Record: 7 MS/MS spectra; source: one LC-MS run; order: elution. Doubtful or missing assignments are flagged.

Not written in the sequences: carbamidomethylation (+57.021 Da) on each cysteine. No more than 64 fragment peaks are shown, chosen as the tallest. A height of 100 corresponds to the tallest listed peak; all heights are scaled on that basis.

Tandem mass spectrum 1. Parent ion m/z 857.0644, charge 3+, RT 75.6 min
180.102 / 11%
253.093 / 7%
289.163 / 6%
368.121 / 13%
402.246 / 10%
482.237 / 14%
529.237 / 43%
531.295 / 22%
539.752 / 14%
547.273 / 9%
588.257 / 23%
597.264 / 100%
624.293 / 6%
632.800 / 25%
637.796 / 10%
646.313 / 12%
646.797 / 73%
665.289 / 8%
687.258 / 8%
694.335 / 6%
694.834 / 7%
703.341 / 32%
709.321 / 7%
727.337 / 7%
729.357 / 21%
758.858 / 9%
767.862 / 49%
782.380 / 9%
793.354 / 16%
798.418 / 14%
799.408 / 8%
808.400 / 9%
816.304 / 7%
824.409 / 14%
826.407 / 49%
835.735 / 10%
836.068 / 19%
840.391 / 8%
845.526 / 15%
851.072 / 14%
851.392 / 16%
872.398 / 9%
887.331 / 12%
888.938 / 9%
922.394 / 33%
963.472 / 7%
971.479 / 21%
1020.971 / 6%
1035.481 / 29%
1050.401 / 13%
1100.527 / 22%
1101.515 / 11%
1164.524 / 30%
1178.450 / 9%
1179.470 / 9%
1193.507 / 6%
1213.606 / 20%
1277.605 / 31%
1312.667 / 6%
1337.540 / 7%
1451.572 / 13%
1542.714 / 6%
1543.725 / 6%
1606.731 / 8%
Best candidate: EQRDPTVHDDVLELEM(+15.99)DELNR
Estimated confidence: 99%
Runners-up: nothing close
Intensity explained: 79%
Bonds covered: 15 of 20
Neutral mass: 2568.171 Da
Fragment ions: internal HD = 253.093; y2 = 289.163; internal HDD = 368.121; y3 = 402.246; b8²⁺ = 482.237; b4 = 529.237; y4 = 531.295; b9²⁺ = 539.752; b10-H2O²⁺ = 588.257; b10²⁺ = 597.264; b11-H2O²⁺ = 637.796; y5 = 646.313; b11²⁺ = 646.797; internal PTVHDD = 665.289; b12-H2O²⁺ = 694.335; b12-NH3²⁺ = 694.834; b12²⁺ = 703.341; b6-H2O = 709.321; b6 = 727.337; y6-CH4SO = 729.357; b13-H2O²⁺ = 758.858; b13²⁺ = 767.862; y6 = 793.354; b7-H2O = 808.400; b14²⁺ = 824.409; b7 = 826.407; p-CH4SO³⁺ = 835.735; p-CH4SO³⁺ M+1 = 836.068; p-H2O³⁺ = 851.072; p-NH3³⁺ = 851.392; y14²⁺ = 872.398; y7 = 922.394; b8 = 963.472; y8-CH4SO = 971.479; y17²⁺ = 1020.971; y8 = 1035.481; y9-CH4SO = 1100.527; y9 = 1164.524; b10 = 1193.507; y10-CH4SO = 1213.606; y10 = 1277.605; y13 = 1606.731

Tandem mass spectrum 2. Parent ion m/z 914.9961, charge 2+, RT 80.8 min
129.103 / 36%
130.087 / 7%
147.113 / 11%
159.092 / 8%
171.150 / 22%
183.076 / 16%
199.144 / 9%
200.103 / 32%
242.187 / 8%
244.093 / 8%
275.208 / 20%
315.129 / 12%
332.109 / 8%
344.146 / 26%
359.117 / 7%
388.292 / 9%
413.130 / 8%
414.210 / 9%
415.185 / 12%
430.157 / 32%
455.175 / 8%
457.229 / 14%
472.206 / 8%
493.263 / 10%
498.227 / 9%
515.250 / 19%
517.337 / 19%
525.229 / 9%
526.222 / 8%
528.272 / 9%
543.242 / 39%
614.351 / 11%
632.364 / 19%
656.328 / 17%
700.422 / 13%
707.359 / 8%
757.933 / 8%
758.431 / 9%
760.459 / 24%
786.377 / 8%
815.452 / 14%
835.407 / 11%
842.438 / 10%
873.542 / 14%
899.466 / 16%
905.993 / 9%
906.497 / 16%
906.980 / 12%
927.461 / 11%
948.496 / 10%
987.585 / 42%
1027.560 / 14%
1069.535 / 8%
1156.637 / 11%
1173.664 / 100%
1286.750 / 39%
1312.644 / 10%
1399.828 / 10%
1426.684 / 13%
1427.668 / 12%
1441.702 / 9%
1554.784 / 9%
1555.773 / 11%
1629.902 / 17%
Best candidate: AQN(+0.98)DLIWNIKDELKK
Estimated confidence: 99%
Runners-up: nothing close
Intensity explained: 75%
Bonds covered: 13 of 14
Neutral mass: 1827.978 Da
Fragment ions: y1-H2O = 129.103; y1-NH3 = 130.087; y1 = 147.113; immonium W = 159.092; b2-NH3 = 183.076; b2 = 200.103; internal IK = 242.187; internal QN(+0.98) = 244.093; y2 = 275.208; b3 = 315.129; internal N(+0.98)DL = 344.146; y3 = 388.292; b4-NH3 = 413.130; b4 = 430.157; internal N(+0.98)DLI = 457.229; internal QN(+0.98)DL = 472.206; a5 = 515.250; y4 = 517.337; b5-H2O = 525.229; b5 = 543.242; y5-H2O = 614.351; y5 = 632.364; b6 = 656.328; y11²⁺ = 700.422; y12²⁺ = 757.933; y12²⁺ M+1 = 758.431; y6 = 760.459; y13²⁺ = 815.452; y7 = 873.542; p-H2O²⁺ = 905.993; p-H2O²⁺ M+1 = 906.497; y8 = 987.585; b9 = 1069.535; y9-NH3 = 1156.637; y9 = 1173.664; y10 = 1286.750; b11 = 1312.644; y11 = 1399.828; b12 = 1441.702; b13 = 1554.784; y13 = 1629.902

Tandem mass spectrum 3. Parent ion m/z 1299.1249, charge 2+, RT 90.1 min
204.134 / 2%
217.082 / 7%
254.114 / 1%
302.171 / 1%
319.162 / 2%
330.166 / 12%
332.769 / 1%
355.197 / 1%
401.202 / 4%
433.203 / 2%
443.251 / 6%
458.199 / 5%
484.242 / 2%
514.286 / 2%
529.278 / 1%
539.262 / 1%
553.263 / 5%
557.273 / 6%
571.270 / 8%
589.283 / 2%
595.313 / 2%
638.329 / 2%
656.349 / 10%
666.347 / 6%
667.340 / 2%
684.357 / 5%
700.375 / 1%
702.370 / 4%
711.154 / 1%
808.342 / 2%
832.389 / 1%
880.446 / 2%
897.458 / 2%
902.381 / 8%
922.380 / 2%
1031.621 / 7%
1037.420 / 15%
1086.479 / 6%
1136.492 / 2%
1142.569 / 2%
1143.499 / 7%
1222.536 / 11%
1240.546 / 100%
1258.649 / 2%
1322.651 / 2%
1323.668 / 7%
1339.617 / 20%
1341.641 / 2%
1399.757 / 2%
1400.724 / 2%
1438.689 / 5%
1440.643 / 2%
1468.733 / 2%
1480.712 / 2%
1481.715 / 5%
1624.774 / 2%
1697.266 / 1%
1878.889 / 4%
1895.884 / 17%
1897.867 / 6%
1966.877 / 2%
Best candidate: SEIISTAPSSWVVPGPSPNEENN(+0.98)GK
Estimated confidence: 98%
Runners-up: nothing close
Intensity explained: 63%
Bonds covered: 14 of 24
Neutral mass: 2596.235 Da
Fragment ions: y2 = 204.134; b2 = 217.082; a3 = 302.171; y3 = 319.162; b3 = 330.166; y4 = 433.203; b4 = 443.251; internal PSSWV = 557.273; b7-H2O = 684.357; b7 = 702.370; y8 = 902.381; y10 = 1086.479; y11 = 1143.499; y12-H2O = 1222.536; y12 = 1240.546; b12 = 1258.649; y13 = 1339.617; y14 = 1438.689; y15 = 1624.774; y18 = 1895.884

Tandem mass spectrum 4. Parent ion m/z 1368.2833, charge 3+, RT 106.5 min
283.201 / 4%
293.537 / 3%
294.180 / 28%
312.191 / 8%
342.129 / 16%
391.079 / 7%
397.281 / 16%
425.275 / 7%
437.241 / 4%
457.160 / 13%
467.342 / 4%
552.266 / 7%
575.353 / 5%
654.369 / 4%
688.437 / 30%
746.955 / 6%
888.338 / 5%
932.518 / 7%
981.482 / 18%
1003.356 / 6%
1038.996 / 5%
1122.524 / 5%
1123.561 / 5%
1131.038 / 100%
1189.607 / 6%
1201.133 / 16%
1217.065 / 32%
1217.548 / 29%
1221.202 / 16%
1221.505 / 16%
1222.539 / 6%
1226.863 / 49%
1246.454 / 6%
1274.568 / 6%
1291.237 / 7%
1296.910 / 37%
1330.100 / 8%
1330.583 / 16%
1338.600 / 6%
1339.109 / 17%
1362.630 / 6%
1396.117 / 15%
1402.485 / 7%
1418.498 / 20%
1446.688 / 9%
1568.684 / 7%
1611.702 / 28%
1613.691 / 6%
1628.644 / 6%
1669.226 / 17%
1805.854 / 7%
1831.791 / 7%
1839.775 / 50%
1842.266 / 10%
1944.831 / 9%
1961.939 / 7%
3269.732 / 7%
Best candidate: LTPLPEDN(+0.98)SMNVDQDGDPSDRMEVQEQEEDISSLIR
Estimated confidence: 60%
Runners-up: LTPLPEDNSMN(+0.98)VDQDGDPSDRMEVQEQEEDISSLIR (40%)
Neutral mass: 4101.828 Da
Fragment ions under the best match: b3-H2O = 294.180; b3 = 312.191; internal PED = 342.129; a4 = 397.281; b4 = 425.275; internal PLPE = 437.241; internal PLPED = 552.266; y5 = 575.353; y6 = 688.437; y8 = 932.518; y16²⁺ = 981.482; y17²⁺ = 1038.996; y19-NH3²⁺ = 1122.524; y19²⁺ = 1131.038; y10 = 1189.607; y21²⁺ = 1217.065; y22²⁺ = 1274.568; y34³⁺ = 1296.910; y23-NH3²⁺ = 1330.100; y35³⁺ = 1330.583; y23²⁺ = 1338.600; y23²⁺ M+1 = 1339.109; p-NH3³⁺ = 1362.630; y24²⁺ = 1396.117; y12 = 1446.688; y28²⁺ = 1611.702; y29²⁺ = 1669.226; y15 = 1805.854; y32²⁺ = 1839.775; y34²⁺ = 1944.831; y16 = 1961.939

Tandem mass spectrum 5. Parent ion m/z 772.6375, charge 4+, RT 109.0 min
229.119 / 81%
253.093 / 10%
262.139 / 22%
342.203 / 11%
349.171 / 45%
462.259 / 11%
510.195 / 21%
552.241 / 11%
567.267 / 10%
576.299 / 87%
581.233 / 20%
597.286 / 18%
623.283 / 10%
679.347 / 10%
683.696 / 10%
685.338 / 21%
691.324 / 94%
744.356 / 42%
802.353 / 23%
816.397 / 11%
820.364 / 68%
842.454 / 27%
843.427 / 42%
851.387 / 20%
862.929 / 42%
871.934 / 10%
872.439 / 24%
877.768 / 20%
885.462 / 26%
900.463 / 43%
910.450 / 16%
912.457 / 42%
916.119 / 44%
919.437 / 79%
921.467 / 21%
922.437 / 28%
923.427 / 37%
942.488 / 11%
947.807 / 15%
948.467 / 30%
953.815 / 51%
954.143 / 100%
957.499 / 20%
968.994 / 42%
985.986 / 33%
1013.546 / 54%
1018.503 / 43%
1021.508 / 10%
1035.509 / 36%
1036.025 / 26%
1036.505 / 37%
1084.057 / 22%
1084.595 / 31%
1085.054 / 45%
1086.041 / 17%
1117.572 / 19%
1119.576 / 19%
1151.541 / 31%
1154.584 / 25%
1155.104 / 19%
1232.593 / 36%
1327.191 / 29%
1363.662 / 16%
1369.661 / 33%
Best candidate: DLIDEGHAATQLVNQLHDVVVEN(+0.98)NLSDK
Estimated confidence: 95%
Runners-up: DLIDEGHAATQLVNQLHDVVVENN(+0.98)LSDK (5%)
Intensity explained: 63%
Bonds covered: 20 of 27
Neutral mass: 3086.521 Da
Fragment ions under the best match: b2 = 229.119; internal HD = 253.093; y2 = 262.139; b3 = 342.203; y3 = 349.171; y4 = 462.259; b11-H2O²⁺ = 567.267; y5 = 576.299; y12²⁺ = 685.338; y6 = 691.324; y7-H2O = 802.353; y7 = 820.364; b8 = 851.387; y15²⁺ = 862.929; y24³⁺ = 877.768; y16²⁺ = 912.457; y25³⁺ = 916.119; y8 = 919.437; b9 = 922.437; y26³⁺ = 953.815; y26³⁺ M+1 = 954.143; y17²⁺ = 968.994; b18²⁺ = 985.986; y9 = 1018.503; b19²⁺ = 1035.509; b20²⁺ = 1085.054; y10 = 1117.572; b11 = 1151.541; y21²⁺ = 1154.584; y11 = 1232.593; b13 = 1363.662; y12 = 1369.661

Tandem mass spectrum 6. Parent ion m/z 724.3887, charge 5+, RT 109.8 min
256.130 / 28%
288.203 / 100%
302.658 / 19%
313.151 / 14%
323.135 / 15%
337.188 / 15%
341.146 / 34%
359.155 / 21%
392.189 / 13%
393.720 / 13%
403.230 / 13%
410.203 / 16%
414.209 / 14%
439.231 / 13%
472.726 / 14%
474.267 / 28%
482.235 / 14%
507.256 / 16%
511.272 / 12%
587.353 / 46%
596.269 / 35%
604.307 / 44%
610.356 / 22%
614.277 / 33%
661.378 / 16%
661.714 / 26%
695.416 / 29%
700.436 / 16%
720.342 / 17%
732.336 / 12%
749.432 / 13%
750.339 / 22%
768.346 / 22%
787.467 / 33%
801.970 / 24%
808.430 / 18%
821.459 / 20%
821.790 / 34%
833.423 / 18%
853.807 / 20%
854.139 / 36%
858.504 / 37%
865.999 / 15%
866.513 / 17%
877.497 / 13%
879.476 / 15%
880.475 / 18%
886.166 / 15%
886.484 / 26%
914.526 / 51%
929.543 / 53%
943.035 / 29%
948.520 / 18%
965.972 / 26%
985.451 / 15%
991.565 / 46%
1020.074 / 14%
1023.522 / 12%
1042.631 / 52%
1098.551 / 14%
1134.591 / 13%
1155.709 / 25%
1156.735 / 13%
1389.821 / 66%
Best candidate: EAASPGTPGPPPPPPAASGPGPGAAAAPHLLAASILADLR
Estimated confidence: 99%
Runners-up: nothing close
Intensity explained: 70%
Bonds covered: 22 of 39
Neutral mass: 3616.907 Da
Fragment ions: internal ASP = 256.130; y2 = 288.203; internal ASPG = 313.151; internal PPAA = 337.188; b4-H2O = 341.146; b4 = 359.155; y3 = 403.230; internal PGTPG = 410.203; internal PGAAAA = 439.231; y4 = 474.267; internal PGTPGP = 507.256; y5 = 587.353; b7-H2O = 596.269; b7 = 614.277; y21³⁺ = 661.378; y21³⁺ M+1 = 661.714; y13²⁺ = 695.416; y6 = 700.436; b9-H2O = 750.339; b9 = 768.346; y7 = 787.467; y16²⁺ = 801.970; y27³⁺ = 821.459; y27³⁺ M+1 = 821.790; y28³⁺ = 853.807; y28³⁺ M+1 = 854.139; y8 = 858.504; y18²⁺ = 865.999; y19²⁺ = 914.526; y9 = 929.543; y20²⁺ = 943.035; y21²⁺ = 991.565; y22²⁺ = 1020.074; y10 = 1042.631; y11 = 1155.709; y13 = 1389.821

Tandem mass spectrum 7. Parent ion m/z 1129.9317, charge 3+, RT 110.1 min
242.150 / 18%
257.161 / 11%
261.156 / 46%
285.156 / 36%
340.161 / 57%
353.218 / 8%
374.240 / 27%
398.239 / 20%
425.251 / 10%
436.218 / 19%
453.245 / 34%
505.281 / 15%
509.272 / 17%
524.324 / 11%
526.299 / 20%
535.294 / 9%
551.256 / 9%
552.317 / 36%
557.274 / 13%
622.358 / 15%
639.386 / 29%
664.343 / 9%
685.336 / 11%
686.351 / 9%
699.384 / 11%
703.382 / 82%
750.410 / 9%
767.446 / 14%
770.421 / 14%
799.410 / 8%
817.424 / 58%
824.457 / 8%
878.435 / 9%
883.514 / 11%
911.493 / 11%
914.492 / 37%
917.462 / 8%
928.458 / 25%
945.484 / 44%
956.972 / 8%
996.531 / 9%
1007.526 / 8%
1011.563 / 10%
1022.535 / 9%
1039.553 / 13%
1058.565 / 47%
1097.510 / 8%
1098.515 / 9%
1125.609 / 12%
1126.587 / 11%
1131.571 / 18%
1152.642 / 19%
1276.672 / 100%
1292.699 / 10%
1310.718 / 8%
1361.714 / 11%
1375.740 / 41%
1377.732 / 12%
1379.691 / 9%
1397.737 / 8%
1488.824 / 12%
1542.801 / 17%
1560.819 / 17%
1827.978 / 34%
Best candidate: GNILQIQGSQLSASYPGGQLVFAIQNPTMINK
Estimated confidence: 99%
Runners-up: nothing close
Intensity explained: 79%
Bonds covered: 22 of 31
Neutral mass: 3386.773 Da
Fragment ions: internal LQ = 242.150; a3 = 257.161; y2 = 261.156; b3 = 285.156; internal QNP = 340.161; y3 = 374.240; b4 = 398.239; internal IQNP = 453.245; y4 = 505.281; b5-NH3 = 509.272; b5 = 526.299; internal PGGQLV = 552.317; internal PTMIN = 557.274; b6-NH3 = 622.358; b6 = 639.386; y6-NH3 = 686.351; y6 = 703.382; b7-NH3 = 750.410; b7 = 767.446; y7-H2O = 799.410; y7 = 817.424; b8 = 824.457; b9 = 911.493; y17²⁺ = 914.492; y8-NH3 = 928.458; y8 = 945.484; a10 = 1011.563; b10-NH3 = 1022.535; b10 = 1039.553; y9 = 1058.565; b11 = 1152.642; y11 = 1276.672; b13-H2O = 1292.699; b13 = 1310.718; y12 = 1375.740; b14 = 1397.737; y13 = 1488.824; b15-H2O = 1542.801; y17 = 1827.978

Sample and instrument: The sample comes from Homo sapiens. Conditions of this sample: treatment: SP1 motif DNA; method: label-free. The protease used was trypsin. These are HCD spectra.